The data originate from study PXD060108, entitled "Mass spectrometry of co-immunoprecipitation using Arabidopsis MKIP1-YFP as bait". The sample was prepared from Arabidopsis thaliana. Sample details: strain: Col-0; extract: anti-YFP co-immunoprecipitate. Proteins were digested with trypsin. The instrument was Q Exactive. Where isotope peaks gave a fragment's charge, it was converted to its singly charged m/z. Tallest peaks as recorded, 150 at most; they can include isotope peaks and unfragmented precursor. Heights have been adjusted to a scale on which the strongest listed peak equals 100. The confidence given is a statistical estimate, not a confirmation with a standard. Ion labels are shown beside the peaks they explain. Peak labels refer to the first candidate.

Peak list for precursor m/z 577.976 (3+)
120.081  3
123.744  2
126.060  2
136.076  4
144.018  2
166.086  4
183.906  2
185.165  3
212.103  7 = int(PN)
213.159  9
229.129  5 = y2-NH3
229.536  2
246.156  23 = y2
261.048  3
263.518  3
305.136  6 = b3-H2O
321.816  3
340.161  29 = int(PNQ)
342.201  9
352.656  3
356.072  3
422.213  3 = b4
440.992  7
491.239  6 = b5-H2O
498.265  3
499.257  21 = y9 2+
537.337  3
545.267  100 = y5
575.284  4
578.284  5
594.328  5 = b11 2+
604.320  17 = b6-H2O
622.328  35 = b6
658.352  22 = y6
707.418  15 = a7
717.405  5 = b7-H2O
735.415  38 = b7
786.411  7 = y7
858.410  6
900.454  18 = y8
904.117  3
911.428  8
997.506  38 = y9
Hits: {"HANVSLIPNQLPSDAR": "confident"}
Theoretical neutral mass: 1730.9064 Da; Bond coverage: 8 of 15; Protein match: Potassium transporter 13 (POT13, Q8LPL8); Residues: 187-202; Measured neutral mass: 1730.906 Da; Stretches of unproven order: H1-V4, S5-L6, P12-D14, A15-R16